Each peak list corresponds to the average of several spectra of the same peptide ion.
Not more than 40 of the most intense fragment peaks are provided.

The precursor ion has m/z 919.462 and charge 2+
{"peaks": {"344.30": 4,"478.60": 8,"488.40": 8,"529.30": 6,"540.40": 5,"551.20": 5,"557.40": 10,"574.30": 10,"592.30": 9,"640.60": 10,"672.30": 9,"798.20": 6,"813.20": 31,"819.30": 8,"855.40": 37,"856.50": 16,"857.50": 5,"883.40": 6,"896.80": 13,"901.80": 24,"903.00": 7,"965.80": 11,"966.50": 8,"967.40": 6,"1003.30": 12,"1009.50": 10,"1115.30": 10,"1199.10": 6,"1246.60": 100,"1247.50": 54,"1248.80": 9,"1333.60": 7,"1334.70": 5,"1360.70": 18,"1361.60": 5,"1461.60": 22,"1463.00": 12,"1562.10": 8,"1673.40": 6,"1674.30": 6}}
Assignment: VNYTNPFFGFYDLIK
Confidence: near certain, 99%
Formula: C91H124N18O23; Bonds covered: 7 of 14; From protein: Uncharacterized mitochondrial carrier C27B12.09c (pi069, O13660); Residues: 131-145; Taxon: Schizosaccharomyces pombe
Explained peaks: y10 = 1246.60 | y10 M+1 = 1247.50 | y7 = 855.40 | y13++ = 813.20 | y12 = 1461.60 | y11 = 1360.70 | y7 M+1 = 856.50 | b5-H2O = 574.30 | b5 = 592.30 | b6-NH3 = 672.30 | y4 = 488.40 | b7-NH3 = 819.30 | b8-NH3 = 966.50 | b11-NH3 = 1333.60 | y6 = 798.20 | b8-NH3 M+1 = 967.40 | y11 M+1 = 1361.60 | b11-NH3 M+1 = 1334.70

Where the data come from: This one is from Schizosaccharomyces pombe. Fragmentation used: CID. Expect fragment mass errors of up to 0.5 m/z.